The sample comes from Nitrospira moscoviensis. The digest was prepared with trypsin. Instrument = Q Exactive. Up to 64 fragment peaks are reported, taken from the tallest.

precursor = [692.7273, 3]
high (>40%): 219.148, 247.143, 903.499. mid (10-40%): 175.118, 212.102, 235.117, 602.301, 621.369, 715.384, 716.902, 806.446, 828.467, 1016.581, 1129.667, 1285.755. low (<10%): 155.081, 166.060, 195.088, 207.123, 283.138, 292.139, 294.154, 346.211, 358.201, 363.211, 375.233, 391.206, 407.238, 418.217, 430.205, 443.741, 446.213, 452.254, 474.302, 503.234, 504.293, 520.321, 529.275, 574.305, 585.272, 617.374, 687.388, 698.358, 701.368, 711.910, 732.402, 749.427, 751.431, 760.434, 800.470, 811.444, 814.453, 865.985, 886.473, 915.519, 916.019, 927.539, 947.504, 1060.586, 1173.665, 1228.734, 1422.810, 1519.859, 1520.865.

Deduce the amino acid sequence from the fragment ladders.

Precursor neutral mass is 2075.160 Da (m/z 692.7273, charge state 3+).

Starting from water plus a proton (19.018), the y series reads from the C-terminus:
y1 175.118: +156.100 = R
y3 375.233: +200.115 = a gap that could be L/I + S, or T + V
y4 474.302: +99.069 = V
y5 621.369: +147.067 = F
y6 749.427: +128.058 = Q
y7 806.446: +57.019 = G
y8 903.499: +97.053 = P
y9 1016.581: +113.082 = L/I
y10 1129.667: +113.086 = L/I
y11 1228.734: +99.067 = V
y12 1285.755: +57.021 = G
y13 1422.810: +137.055 = H
y14 1519.859: +97.049 = P
Interval from the last y ion to the full peptide (MH+): 556.31 = a gap, not read here

In the b series, reading runs from the N-terminus and begins at a proton (1.007):
b2 247.143: +246.136 = a gap that could be F + V
b3 346.211: +99.068 = V
b ion 947.504: +601.293 = a gap, not read here
b ion 1060.586: +113.082 = L/I
b ion 1173.665: +113.079 = L/I

Joining the ladders at b 346.211 and y 1519.859: 211.10 = a gap that could be N + P

Combined: (246.136 Da)V(211.10 Da)PHGVLLPGQFV(200.115 Da)R. These steps give only the mass of each gap. Any L could be I.

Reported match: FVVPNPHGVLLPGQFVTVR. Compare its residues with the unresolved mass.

The gap of 246.136 is FV, calculated 246.137.
The gap of 211.10 is PN, calculated 211.096.
The gap of 200.115 is TV, calculated 200.116.
Its calculated mass is 2075.168 Da, and the precursor gives 2075.160.

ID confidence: near certain
Peak assignments:
m/z 219.15: a2
m/z 903.50: y8
m/z 247.14: b2
m/z 1285.76: y12
m/z 806.45: y7
m/z 1129.67: y10
m/z 235.12: int. PH
m/z 621.37: y5
m/z 212.10: int. PN
m/z 1016.58: y9
m/z 602.30: int. PNPHGV
m/z 175.12: y1
m/z 283.14: int. PGQ
m/z 452.25: y8 2+
m/z 504.29: int. PHGVL
m/z 617.37: int. PHGVLL
m/z 391.21: int. PHGV
m/z 760.43: y14 2+
m/z 375.23: y3
m/z 474.30: y4
m/z 1228.73: y11
m/z 749.43: y6
m/z 446.21: int. PNPH
m/z 207.12: int. PH-CO
m/z 916.02: y17 2+ isotope
m/z 865.99: y16 2+
m/z 1060.59: b10
m/z 503.23: int. PNPHG
m/z 711.91: y13 2+
m/z 751.43: y14-H2O 2+
m/z 915.52: y17 2+
m/z 292.14: int. PHG
m/z 1520.87: y14 isotope
m/z 886.47: y8-NH3
m/z 346.21: b3
m/z 1422.81: y13
m/z 1519.86: y14
m/z 155.08: int. PG
m/z 294.15: int. HGV
m/z 1173.67: b11
m/z 947.50: b9
m/z 430.21: int. PGQF
m/z 195.09: int. HG
m/z 407.24: int. HGVL
m/z 732.40: y6-NH3
m/z 443.74: y8-NH3 2+
m/z 529.28: int. PGQFV